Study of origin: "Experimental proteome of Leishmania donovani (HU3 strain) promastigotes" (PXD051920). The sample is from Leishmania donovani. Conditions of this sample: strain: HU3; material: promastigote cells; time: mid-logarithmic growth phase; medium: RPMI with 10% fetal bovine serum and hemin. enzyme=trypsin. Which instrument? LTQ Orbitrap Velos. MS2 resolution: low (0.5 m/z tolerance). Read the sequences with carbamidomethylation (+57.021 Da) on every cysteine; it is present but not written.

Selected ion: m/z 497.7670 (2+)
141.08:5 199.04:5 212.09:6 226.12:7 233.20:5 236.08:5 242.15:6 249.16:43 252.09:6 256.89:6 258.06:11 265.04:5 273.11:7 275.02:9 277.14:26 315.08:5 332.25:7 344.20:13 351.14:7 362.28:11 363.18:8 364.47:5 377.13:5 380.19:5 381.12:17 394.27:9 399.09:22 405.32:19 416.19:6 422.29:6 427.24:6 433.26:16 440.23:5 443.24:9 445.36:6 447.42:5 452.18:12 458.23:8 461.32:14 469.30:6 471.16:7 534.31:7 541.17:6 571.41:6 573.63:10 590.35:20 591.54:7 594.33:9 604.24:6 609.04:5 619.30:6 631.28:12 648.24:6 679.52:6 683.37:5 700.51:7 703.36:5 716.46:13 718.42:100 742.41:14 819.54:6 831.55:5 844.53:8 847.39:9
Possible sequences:
1. YLQEVSQK 99%
Theoretical neutral mass: 993.5131 Da
Precursor mass error: +6.4 ppm
Share of listed intensity explained: 42%
Observed mass: 993.519 Da
Explained peaks: 249.16: a2, 277.14: b2, 344.20: y3-18, 362.28: y3, 405.32: b3, 443.24: y4-18, 461.32: y4, 534.31: b4, 590.35: y5, 591.54: y5 isotope, 703.36: b6-17, 718.42: y6, 831.55: y7